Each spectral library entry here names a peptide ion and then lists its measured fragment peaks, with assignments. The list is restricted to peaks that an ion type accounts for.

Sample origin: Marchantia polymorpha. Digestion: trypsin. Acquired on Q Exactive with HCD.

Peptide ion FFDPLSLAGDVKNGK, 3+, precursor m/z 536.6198
120.081 100 immonium F
129.103 8 y1-18
147.113 2 y1
173.129 3 internal LS-28
183.150 12 internal PL-28
185.093 4 internal DP-28
187.109 1 y2-17
201.125 3 internal LS
204.136 3 y2
211.145 9 internal PL
213.087 6 internal DP
235.108 1 internal FD-28
244.094 2 internal AGD
263.104 1 internal FD
267.150 36 a2
280.166 3 internal PLS-18
295.144 7 b2
298.176 6 internal PLS
318.177 5 y3
326.172 6 internal DPL
394.720 2 y8(2+)
400.233 2 y12(3+)
410.172 5 b3
411.261 1 internal PLSL
413.204 4 internal DPLS
446.273 4 y4
451.257 1 y9(2+)
494.777 3 y10(2+)
495.277 3 y10(2+)+i
545.342 4 y5
590.843 2 y12-18(2+)
591.331 1 y12-17(2+)
599.844 17 y12(2+)
657.359 7 y13(2+)
660.370 2 y6
717.391 13 y7
771.404 2 y8-17
788.429 15 y8
901.512 7 y9
988.547 13 y10
Reliability: 99%

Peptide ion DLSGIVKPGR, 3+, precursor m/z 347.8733
112.088 2 immonium R-17
143.118 6 internal GI-28
145.062 4 internal SG
165.101 3 y3(2+)
171.114 3 internal GI
175.119 11 y1
185.166 2 internal IV-28
201.124 100 a2
213.161 1 internal IV
220.635 2 y4-17(2+)
228.171 7 internal VK
229.119 7 b2
229.150 3 y4(2+)
232.142 3 y2
258.145 17 internal LSG
278.682 5 y5(2+)
311.186 2 y3-18
312.169 4 y3-17
329.193 54 y3
335.224 6 y6(2+)
357.216 2 b7(2+)
363.735 11 y7(2+)
407.251 31 y8(2+)
457.289 29 y4
463.794 2 y9(2+)
556.359 33 y5
669.441 2 y6
Reliability: 99%